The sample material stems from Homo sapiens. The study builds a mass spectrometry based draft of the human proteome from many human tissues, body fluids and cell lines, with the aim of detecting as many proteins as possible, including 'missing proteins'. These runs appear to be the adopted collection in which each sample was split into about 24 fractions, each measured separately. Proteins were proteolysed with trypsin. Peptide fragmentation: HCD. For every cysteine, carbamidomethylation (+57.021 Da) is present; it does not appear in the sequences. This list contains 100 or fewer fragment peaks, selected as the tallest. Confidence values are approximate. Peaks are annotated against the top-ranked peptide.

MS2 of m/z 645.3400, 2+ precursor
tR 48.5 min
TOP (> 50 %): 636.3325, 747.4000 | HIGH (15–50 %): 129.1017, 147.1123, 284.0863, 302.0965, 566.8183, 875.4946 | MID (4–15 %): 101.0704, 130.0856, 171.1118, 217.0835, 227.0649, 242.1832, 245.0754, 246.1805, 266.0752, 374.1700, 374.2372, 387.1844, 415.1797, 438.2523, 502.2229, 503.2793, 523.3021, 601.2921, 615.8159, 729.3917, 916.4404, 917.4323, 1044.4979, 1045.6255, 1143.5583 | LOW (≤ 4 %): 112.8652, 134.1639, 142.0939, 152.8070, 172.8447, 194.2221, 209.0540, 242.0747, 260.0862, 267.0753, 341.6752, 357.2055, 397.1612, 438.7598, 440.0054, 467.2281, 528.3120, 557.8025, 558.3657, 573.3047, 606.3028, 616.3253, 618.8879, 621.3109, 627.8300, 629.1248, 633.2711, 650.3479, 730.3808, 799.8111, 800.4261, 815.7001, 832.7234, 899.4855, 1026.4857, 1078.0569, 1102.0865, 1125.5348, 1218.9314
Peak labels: y1 +K 147.1123; y2 +V 246.1805; y3 +Q 374.2372; y4 +E 503.2793; y5 +F 650.3479; y6 +P 747.4000; y7 +K 875.4946; y7 2+ 438.2523; y9 2+ +GL 523.3021; y10 2+ +S 566.8183; b2 +[Acetyl]-DS 245.0754; b3 +G 302.0965; b4 +L 415.1797; b8 916.4404; b9 +Q 1044.4979; b10 +V 1143.5583; y1-H2O 129.1017; y1-NH3 130.0856; y6-H2O 729.3917; b2-H2O 227.0649; b3-H2O 284.0863; b9-H2O 1026.4857; a2 217.0835; a4 387.1844; parent-H2O 2+ 636.3325; internal GL 171.1118; internal LK 242.1832; internal PFE 374.1700; internal PFEQV 601.2921; imm(Q) 101.0704
Candidate sequences:
- [Acetyl]-DSGLKPFEQVK - confident
Formula: C58H92N14O19
Monoisotopic mass: 1288.6663 Da
Error: -0.7 ppm
Bonds covered: 10 of 10
Protein: Long-chain-fatty-acid--CoA ligase 1 (ACSL1, P33121)
Taxon: Homo sapiens
Stretches of unproven order: none